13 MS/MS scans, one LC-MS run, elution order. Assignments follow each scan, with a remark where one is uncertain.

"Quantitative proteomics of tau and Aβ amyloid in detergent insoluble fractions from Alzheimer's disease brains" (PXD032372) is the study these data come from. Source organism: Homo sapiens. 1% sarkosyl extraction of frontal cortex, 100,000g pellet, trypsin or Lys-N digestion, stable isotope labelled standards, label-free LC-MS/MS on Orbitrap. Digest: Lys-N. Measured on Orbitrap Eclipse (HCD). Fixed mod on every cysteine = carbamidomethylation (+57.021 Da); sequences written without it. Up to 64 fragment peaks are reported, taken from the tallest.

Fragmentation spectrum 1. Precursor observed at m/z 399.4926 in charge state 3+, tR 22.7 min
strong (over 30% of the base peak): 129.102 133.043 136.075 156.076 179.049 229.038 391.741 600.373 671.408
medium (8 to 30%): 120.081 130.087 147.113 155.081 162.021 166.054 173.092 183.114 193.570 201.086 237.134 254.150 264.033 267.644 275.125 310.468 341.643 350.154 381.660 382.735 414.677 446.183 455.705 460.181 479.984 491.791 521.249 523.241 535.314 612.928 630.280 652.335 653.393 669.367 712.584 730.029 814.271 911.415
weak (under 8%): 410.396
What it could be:
  KGCFHCEVC 0.90
Modified residues: only the fixed ones
Elemental formula: C48H73N15O15S3
Neutral mass: 1195.456 Da
Stretches of unproven order: K1-H5, C6-E7
Peak annotations:
120.081,imm(F)
133.043,imm(C(cam))
179.049,y1
460.181,b7²⁺
630.280,b5

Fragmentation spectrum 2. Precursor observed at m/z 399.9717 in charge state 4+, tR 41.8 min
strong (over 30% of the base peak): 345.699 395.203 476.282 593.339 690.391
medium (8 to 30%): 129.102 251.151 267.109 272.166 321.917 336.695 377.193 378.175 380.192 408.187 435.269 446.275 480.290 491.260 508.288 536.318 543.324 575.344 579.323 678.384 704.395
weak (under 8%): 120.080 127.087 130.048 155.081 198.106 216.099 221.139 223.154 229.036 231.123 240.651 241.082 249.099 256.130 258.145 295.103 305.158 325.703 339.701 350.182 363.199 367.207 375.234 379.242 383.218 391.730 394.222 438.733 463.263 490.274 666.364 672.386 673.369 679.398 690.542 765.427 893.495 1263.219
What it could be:
  KHIAEVSQEVTRSL 0.98
Modified residues: none
Elemental formula: C68H117N21O23
Neutral mass: 1595.858 Da
Stretches of unproven order: K1-H2, A4-E5, R12-L14
Peak annotations:
127.087,b3³⁺
339.701,b6²⁺
375.234,y3
379.242,b3
383.218,b7²⁺
438.733,b8-NH3²⁺
476.282,y4
575.344,y5
579.323,b5
666.364,y12²⁺
678.384,b6
704.395,y6
765.427,b7
893.495,b8

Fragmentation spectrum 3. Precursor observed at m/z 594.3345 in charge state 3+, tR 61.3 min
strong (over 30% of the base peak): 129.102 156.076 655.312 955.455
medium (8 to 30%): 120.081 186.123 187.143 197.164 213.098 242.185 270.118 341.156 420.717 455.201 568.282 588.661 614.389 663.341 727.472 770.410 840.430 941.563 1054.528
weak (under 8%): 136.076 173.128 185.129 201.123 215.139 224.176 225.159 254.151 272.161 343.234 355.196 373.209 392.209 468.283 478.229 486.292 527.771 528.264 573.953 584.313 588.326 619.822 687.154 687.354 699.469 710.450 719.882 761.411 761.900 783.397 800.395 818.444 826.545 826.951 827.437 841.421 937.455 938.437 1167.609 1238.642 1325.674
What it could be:
  KLTLSALVDGKSINAGGH 0.99
Modified residues: none
Elemental formula: C77H133N23O25
Neutral mass: 1779.982 Da
Stretches of unproven order: none
Peak annotations:
156.076,y1
173.128,LS-CO internal
185.129,AL internal
186.123,GK internal
187.143,LT-CO internal
201.123,LS internal
213.098,y2
215.139,LT internal
224.176,b2-H2O
225.159,b2-NH3
242.185,b2
254.151,LSA-H2O internal
270.118,y3
272.161,LSA internal
341.156,y4
343.234,b3
373.209,TLSA internal
392.209,y8²⁺
420.717,y9²⁺
455.201,y5
478.229,y10²⁺
527.771,y11²⁺
568.282,y6
584.313,y12²⁺
588.326,p-H2O³⁺
588.661,p-NH3³⁺
614.389,b6
619.822,y13²⁺
655.312,y7
663.341,y14²⁺
710.450,b7-NH3
719.882,y15²⁺
727.472,b7
761.411,y16-H2O²⁺
761.900,y16-NH3²⁺
770.410,y16²⁺
783.397,y8
818.444,y17-NH3²⁺
826.545,b8
826.951,y17²⁺
840.430,y9
937.455,y10-H2O
938.437,y10-NH3
941.563,b9
955.455,y10
1054.528,y11
1167.609,y12
1238.642,y13
1325.674,y14

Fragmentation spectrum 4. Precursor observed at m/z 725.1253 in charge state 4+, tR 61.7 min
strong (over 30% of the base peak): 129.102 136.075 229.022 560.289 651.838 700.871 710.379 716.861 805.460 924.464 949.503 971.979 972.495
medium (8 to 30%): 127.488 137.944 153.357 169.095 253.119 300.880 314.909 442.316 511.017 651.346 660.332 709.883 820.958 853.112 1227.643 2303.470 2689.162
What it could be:
  KETRTSSESIISVPASSTSGSPSRVIYA 0.60
Neutral mass: 2896.472 Da
Peak annotations:
136.075,imm(Y)
253.119,y2
560.289,b10²⁺
651.346,b12-H2O²⁺
651.838,b12-NH3²⁺
700.871,b13-H2O²⁺
709.883,b13²⁺
710.379,b13²⁺ iso1
805.460,y7
949.503,y9

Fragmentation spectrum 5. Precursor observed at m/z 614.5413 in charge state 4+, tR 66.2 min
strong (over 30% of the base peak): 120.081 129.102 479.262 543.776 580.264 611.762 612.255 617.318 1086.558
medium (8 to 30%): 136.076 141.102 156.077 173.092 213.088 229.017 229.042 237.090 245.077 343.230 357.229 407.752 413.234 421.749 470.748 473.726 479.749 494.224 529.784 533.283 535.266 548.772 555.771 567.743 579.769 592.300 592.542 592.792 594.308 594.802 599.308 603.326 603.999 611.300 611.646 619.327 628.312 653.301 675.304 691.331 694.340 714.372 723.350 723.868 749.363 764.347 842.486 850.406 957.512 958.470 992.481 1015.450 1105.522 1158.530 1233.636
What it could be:
  KLRFPAEDEFPDLSAHNNHM(ox)A 0.90
Modified residues: oxidation on M20
Elemental formula: C107H159N31O34S
Neutral mass: 2454.136 Da
Stretches of unproven order: K1-A6, P11-D12, L13-H19, M20-A21
Peak annotations:
120.081,imm(F)
173.092,y2-CH4SO
237.090,y2
357.229,b6²⁺
413.234,b7-NH3²⁺
421.749,b7²⁺
470.748,b8-NH3²⁺
479.262,b8²⁺
535.266,b9-NH3²⁺
543.776,b9²⁺
579.769,y11-CH4SO²⁺
611.762,y11²⁺
617.318,b10²⁺
723.350,b12²⁺
842.486,b7
850.406,b15-NH3²⁺
957.512,b8
1086.558,b9
1158.530,y11-CH4SO
1233.636,b10

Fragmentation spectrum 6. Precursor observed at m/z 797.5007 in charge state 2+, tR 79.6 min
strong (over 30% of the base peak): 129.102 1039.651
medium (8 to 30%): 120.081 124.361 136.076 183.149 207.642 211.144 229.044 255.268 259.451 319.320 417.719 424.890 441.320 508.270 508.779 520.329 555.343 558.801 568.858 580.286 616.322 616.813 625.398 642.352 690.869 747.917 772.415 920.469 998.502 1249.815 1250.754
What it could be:
  KIAKPLSSLTPLIAAA 0.90
Modified residues: none
Elemental formula: C74H132N18O20
Neutral mass: 1592.987 Da
Stretches of unproven order: K1-K4, P5-T10, I13-A16
Peak annotations:
441.320,b4
520.329,b10²⁺
568.858,b11²⁺
625.398,b12²⁺
1039.651,b10

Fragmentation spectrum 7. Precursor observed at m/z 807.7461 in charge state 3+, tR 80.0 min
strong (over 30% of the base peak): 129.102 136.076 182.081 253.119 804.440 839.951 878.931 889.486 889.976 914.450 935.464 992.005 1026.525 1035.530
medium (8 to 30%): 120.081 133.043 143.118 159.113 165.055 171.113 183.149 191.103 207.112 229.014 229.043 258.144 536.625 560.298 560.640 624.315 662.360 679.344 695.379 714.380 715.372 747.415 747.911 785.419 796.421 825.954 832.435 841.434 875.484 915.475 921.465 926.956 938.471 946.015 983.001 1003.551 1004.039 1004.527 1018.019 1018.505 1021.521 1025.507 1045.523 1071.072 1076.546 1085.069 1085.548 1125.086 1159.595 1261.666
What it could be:
  KAVTEQGAELSNEERNLLSVAY 0.90
Modified residues: none
Elemental formula: C103H169N29O38
Neutral mass: 2420.216 Da
Stretches of unproven order: K1-G7, L10-E13, E14-N16
Peak annotations:
136.076,imm(Y)
143.118,AV-CO internal
171.113,AV internal
182.081,y1
253.119,y2
258.144,SVA internal
679.344,b13²⁺
714.380,b7
785.419,b8
878.931,b16²⁺
914.450,b9
926.956,b17-NH3²⁺
935.464,b17²⁺
938.471,y17-NH3²⁺
983.001,b18-H2O²⁺
992.005,b18²⁺
1026.525,b19-H2O²⁺
1035.530,b19²⁺
1076.546,b20-NH3²⁺
1085.069,b20²⁺

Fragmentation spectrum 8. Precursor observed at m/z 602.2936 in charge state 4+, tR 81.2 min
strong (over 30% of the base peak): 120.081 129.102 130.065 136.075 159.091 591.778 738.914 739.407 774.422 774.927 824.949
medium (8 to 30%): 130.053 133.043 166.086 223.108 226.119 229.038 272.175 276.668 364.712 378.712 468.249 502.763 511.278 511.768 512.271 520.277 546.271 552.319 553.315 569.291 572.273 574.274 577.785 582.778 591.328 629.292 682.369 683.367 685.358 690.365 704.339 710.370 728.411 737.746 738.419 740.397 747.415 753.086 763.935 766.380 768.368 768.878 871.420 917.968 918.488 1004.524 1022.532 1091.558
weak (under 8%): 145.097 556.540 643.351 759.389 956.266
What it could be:
  KLRSSFESSCPQQWIKYFD 0.90
Modified residues: only the fixed ones
Elemental formula: C109H160N28O32S
Neutral mass: 2405.145 Da
Stretches of unproven order: K1-S8, P11-Q12, K16-D19
Peak annotations:
120.081,imm(F)
133.043,imm(C(cam))
136.075,imm(Y)
159.091,imm(W)
468.249,b8²⁺
502.763,b9-H2O²⁺
511.768,b9²⁺
512.271,b9²⁺ iso1
552.319,IKYF internal
572.273,y4
582.778,b10-H2O²⁺
591.328,WIKY internal
591.778,b10²⁺
685.358,y5
704.339,b12²⁺
768.368,b13²⁺
1004.524,b9-H2O
1022.532,b9

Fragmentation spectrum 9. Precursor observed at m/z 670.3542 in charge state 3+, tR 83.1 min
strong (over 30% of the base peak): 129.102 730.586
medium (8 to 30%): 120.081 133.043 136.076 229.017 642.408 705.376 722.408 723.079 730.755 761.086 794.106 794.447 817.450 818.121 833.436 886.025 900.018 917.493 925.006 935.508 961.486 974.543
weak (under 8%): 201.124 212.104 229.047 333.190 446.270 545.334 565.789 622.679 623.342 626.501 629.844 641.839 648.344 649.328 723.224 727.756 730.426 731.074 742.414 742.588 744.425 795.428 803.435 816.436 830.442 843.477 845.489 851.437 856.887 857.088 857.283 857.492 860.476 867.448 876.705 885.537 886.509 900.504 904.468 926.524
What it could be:
  KGM(ox)TTLLSSLGAQCVIASR 0.90
Modified residues: oxidation on M3
Elemental formula: C83H149N25O28S2
Neutral mass: 2008.041 Da
Stretches of unproven order: K1-L6, L7-L10, A17-R19
Peak annotations:
133.043,imm(C(cam))
333.190,y3
446.270,y4
545.334,y5
648.344,b6
705.376,y6
830.442,b8-H2O
833.436,y7
904.468,y8
917.493,b9-H2O
961.486,y9

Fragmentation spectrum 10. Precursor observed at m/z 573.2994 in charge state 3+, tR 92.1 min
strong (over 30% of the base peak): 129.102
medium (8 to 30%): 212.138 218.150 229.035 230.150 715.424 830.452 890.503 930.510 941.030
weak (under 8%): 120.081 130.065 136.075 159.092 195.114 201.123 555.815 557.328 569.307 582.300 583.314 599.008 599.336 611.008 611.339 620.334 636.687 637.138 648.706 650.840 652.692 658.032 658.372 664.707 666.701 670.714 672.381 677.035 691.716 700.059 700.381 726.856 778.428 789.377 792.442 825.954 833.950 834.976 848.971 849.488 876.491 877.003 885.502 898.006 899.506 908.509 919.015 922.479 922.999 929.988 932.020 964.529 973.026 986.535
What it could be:
  KICSWNVDGLRAWI 0.60
Neutral mass: 1716.876 Da
Peak annotations:
159.092,imm(W)
715.424,y6
789.377,b6
830.452,y7

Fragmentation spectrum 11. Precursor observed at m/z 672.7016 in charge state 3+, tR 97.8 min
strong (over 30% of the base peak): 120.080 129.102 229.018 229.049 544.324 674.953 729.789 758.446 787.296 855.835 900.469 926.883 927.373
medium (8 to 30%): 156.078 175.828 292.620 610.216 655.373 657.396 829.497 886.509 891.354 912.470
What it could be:
  KEAINVEQAFQTIARNAL 0.90
Modified residues: none
Elemental formula: C88H146N26O28
Neutral mass: 2015.083 Da
Stretches of unproven order: K1-V6, E7-Q8, A9-F10, A14-L18
Peak annotations:
120.080,imm(F)
544.324,y5
655.373,b6
657.396,y6
758.446,y7
886.509,y8
912.470,b8

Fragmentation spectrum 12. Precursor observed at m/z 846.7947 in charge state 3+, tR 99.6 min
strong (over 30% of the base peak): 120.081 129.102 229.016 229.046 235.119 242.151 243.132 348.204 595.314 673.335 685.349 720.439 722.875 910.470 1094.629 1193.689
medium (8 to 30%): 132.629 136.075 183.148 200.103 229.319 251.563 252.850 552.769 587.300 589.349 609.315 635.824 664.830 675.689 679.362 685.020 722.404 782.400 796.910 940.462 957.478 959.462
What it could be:
  KAGEDEKQAFLQVFVQPHIIQL 0.90
Modified residues: none
Elemental formula: C117H184N30O33
Neutral mass: 2537.362 Da
Stretches of unproven order: K1-A9, F14-Q16, P17-L22
Peak annotations:
120.081,b3-H2O²⁺
242.151,y2-H2O
243.132,y2-NH3
348.204,PHI internal
552.769,b10²⁺
609.315,b11²⁺
664.830,b12-NH3²⁺
673.335,b12²⁺
720.439,y6
722.875,b13²⁺
957.478,b9
1094.629,y9
1193.689,y10

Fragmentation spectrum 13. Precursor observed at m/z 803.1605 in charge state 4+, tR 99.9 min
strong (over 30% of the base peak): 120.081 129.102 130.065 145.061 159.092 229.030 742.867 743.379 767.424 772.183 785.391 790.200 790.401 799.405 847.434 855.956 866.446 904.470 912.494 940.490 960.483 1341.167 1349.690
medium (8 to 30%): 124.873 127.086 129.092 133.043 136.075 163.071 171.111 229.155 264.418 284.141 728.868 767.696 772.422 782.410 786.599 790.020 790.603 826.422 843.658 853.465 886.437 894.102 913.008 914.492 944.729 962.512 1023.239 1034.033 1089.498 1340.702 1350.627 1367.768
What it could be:
  KKASWTWGPEGQGAILLVNCDRETPWLP 0.90
Modified residues: only the fixed ones
Elemental formula: C146H221N39O41S
Neutral mass: 3208.613 Da
Stretches of unproven order: A3-A14, V18-E23, P25-W26, L27-P28
Peak annotations:
129.102,b2²⁺
133.043,imm(C(cam))
159.092,imm(W)
229.155,y2
742.867,b14²⁺
790.401,b15-H2O²⁺
799.405,b15²⁺
847.434,b16-NH3²⁺
855.956,b16²⁺
866.446,b23³⁺
912.494,b17²⁺
1341.167,b24-NH3²⁺
1349.690,b24²⁺